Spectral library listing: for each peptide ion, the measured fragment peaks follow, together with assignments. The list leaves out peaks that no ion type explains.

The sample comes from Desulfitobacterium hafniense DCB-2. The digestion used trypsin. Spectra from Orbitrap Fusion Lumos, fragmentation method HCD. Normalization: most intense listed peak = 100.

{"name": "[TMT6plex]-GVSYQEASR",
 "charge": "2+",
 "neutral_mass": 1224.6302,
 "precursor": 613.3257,
 "mzs": [136.077, 158.093, 175.120, 230.172, 245.126, 262.152, 287.193, 333.190, 358.267, 379.164, 386.263, 455.285, 473.295, 608.365, 636.360, 764.420, 840.388, 893.463],
 "intensities": [47, 38, 66, 100, 24, 15, 14, 47, 28, 14, 29, 14, 79, 27, 54, 60, 16, 41],
 "ann": ["imm Y", "y1-NH3+", "y1+", "cleaved tag", "y2-NH3+", "y2+", "b1+", "y3+", "a2+", "int(SYQ)", "b2+", "b3-H2O+", "b3+", "a4+", "b4+", "b5+", "y7+", "b6+"]}
Estimated confidence: 99%

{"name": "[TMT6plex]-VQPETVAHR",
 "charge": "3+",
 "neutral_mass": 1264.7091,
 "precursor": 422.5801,
 "mzs": [101.072, 110.072, 158.093, 175.120, 181.109, 199.109, 209.105, 227.104, 230.172, 295.153, 301.246, 312.180, 329.241, 366.191, 383.217, 429.305, 440.273, 457.300, 482.286, 583.334, 655.400, 683.396, 694.365, 712.376, 766.433],
 "intensities": [4, 23, 6, 34, 3, 11, 13, 8, 22, 12, 22, 12, 60, 9, 34, 11, 11, 100, 17, 34, 5, 11, 9, 8, 4],
 "ann": ["imm Q", "imm H", "y1-NH3+", "y1+", "int(AH-CO)", "int(PE-CO)", "int(AH)", "int(PE)", "cleaved tag", "y2-NH3+", "a1+", "y2+", "b1+", "y3-NH3+", "y3+", "a2+", "b2-NH3+", "b2+", "y4+", "y5+", "a4+", "b4+", "y6-H2O+", "y6+", "b5-H2O+"]}
Estimated confidence: 99%

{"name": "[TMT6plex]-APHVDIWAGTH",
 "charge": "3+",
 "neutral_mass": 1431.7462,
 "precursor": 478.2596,
 "mzs": [110.072, 156.078, 159.093, 207.125, 230.171, 235.120, 239.115, 257.126, 268.165, 273.214, 301.209, 314.148, 317.699, 367.174, 375.213, 385.185, 398.262, 507.327, 535.322, 571.265, 749.417],
 "intensities": [100, 90, 23, 6, 14, 6, 7, 10, 38, 7, 53, 14, 6, 6, 78, 15, 37, 13, 36, 9, 11],
 "ann": ["imm H", "y1+", "imm W", "int(PH-CO)", "cleaved tag", "int(PH)", "y2-H2O+", "y2+", "b3++", "a1+", "b1+", "y3+", "b4++", "y4-H2O+", "b5++", "y4+", "b2+", "a3+", "b3+", "y5+", "b5+"]}
Estimated confidence: 99%

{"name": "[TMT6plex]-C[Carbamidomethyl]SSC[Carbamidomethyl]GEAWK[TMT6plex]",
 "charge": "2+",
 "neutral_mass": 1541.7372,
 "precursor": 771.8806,
 "mzs": [159.092, 230.171, 362.208, 376.278, 390.203, 449.240, 477.236, 536.272, 562.359, 564.267, 633.396, 696.305, 724.301, 762.440, 762.872, 781.321, 819.461, 882.370, 910.364, 953.411, 979.492, 981.402, 1066.522, 1139.487, 1153.556, 1167.483],
 "intensities": [4, 100, 30, 37, 32, 13, 17, 10, 29, 9, 24, 15, 11, 6, 4, 13, 13, 28, 58, 8, 9, 36, 11, 11, 18, 10],
 "ann": ["imm W", "cleaved tag", "a1+", "y1+", "b1+", "a2+", "b2+", "a3+", "y2+", "b3+", "y3+", "a4+", "b4+", "y4+", "precursor-H2O++", "b5+", "y5+", "a6+", "b6+", "a7+", "y6+", "b7+", "y7+", "a8+", "y8+", "b8+"]}
Estimated confidence: 99%

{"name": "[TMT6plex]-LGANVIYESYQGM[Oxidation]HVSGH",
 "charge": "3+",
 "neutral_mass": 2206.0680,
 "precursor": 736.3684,
 "mzs": [110.072, 136.077, 156.078, 213.100, 230.172, 237.136, 265.120, 293.115, 300.132, 343.257, 399.201, 400.279, 443.321, 471.316, 536.261, 557.365, 585.359, 656.433, 676.320, 684.428, 740.317, 769.517, 797.512, 851.352, 960.576, 967.442, 1054.474, 1089.619, 1118.473, 1158.640, 1176.650, 1183.516, 1346.580],
 "intensities": [13, 47, 15, 6, 5, 3, 4, 7, 12, 5, 7, 7, 4, 17, 10, 9, 100, 27, 8, 80, 6, 5, 39, 3, 7, 4, 5, 5, 3, 4, 4, 3, 4],
 "ann": ["imm H", "imm Y", "y1+", "y2+", "cleaved tag", "int(HV)", "int(YE-CO)", "int(YE)", "y3+", "b1+", "y4+", "b2+", "a3+", "b3+", "y5+", "a4+", "b4+", "a5+", "y7-CH4SO+", "b5+", "y7+", "a6+", "b6+", "y8-NH3+", "b7+", "y9-CH4SO+", "y10-CH4SO+", "b8+", "y10+", "b9-H2O+", "b9+", "y11-CH4SO+", "y12-CH4SO+"]}
Estimated confidence: 98%